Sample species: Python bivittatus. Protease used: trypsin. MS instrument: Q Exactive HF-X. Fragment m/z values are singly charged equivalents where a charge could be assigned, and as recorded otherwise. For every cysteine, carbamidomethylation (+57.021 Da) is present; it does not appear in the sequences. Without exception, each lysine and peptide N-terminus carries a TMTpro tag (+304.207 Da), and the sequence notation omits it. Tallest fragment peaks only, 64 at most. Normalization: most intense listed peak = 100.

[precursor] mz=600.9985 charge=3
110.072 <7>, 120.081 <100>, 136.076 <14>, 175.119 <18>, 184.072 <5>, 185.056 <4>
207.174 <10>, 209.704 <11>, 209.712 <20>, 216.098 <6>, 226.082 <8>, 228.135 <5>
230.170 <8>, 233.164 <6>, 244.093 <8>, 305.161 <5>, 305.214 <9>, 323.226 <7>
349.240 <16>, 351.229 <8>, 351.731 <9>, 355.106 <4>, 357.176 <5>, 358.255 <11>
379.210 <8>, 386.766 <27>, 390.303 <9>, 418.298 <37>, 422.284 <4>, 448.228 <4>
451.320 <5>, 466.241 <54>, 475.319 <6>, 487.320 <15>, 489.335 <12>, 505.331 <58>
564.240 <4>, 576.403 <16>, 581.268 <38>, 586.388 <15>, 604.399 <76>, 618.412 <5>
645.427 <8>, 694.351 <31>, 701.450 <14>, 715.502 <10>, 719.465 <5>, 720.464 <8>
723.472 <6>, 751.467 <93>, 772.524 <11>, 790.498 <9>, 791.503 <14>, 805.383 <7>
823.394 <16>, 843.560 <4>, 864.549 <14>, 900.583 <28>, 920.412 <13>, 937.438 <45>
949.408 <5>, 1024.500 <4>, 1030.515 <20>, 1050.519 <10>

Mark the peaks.
y1 = 175.12, y3 = 379.21, y4 = 466.24, y5 = 581.27, y6 = 694.35, y7 = 823.39, y8 = 937.44, y9 = 1050.52, b1 = 418.30, b2 = 505.33, b3 = 604.40, b4 = 751.47, b5 = 864.55, y2-NH3 = 305.16, y4-H2O = 448.23, y5-NH3 = 564.24, y7-H2O = 805.38, y8-NH3 = 920.41, b2-H2O = 487.32, b3-H2O = 586.39, a1 = 390.30, a3 = 576.40, a4 = 723.47, int. NE-CO = 216.10, int. NE-H2O = 226.08, int. IN = 228.14, int. NE = 244.09, int. INE = 357.18, imm F = 120.08, tag ion = 305.21

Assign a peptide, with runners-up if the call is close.
ISVFINELDSGFR
Assignment confidence: 99%

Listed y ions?
y1, y3, y4, y5, y6, y7, y8 and y9.

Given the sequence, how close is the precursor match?
The m/z should be 600.9987 in theory, so the error is -0.3 ppm.